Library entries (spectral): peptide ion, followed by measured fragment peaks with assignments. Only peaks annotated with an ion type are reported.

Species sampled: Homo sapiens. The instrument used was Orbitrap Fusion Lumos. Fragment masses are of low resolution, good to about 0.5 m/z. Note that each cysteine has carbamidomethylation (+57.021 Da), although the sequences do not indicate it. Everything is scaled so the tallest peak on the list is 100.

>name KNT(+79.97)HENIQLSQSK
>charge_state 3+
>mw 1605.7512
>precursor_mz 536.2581
Mass, Intensity, Annotation
129.20, 54.7, y1-H2O
147.06, 21.8, y1
216.17, 13.1, y2-H2O
234.19, 24.9, y2
281.20, 20.7, b4(2+)
353.82, 24.7, b6-H3PO4(2+)
449.28, 47.1, y4
459.37, 26.8, b7(2+) or y8(2+)
463.30, 15.7, b4-H3PO4
474.43, 24.6, b8-H3PO4(2+)
503.54, 100.0, parent-H3PO4(3+)
523.48, 26.1, b8(2+)
562.36, 75.3, y5
563.33, 23.5, y5+i
634.08, 15.9, y11-H3PO4(2+)
672.39, 18.6, b5-H2O or y6-H2O
690.43, 56.7, y6
804.38, 27.3, b6
805.36, 12.3, b6+i
917.54, 17.1, y8
Reliability: very high, 99%

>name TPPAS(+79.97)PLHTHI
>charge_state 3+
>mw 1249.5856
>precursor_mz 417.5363
Mass, Intensity, Annotation
132.18, 19.4, y1
171.11, 100.0, a2
181.16, 20.4, b2-H2O
199.15, 50.5, b2
269.21, 40.2, y2
349.24, 20.8, b4-H2O
359.29, 28.5, y6(2+)
478.27, 31.9, y8(2+)
507.34, 27.4, y4
526.71, 36.9, y9(2+)
717.41, 24.3, y6
Reliability: very high, 99%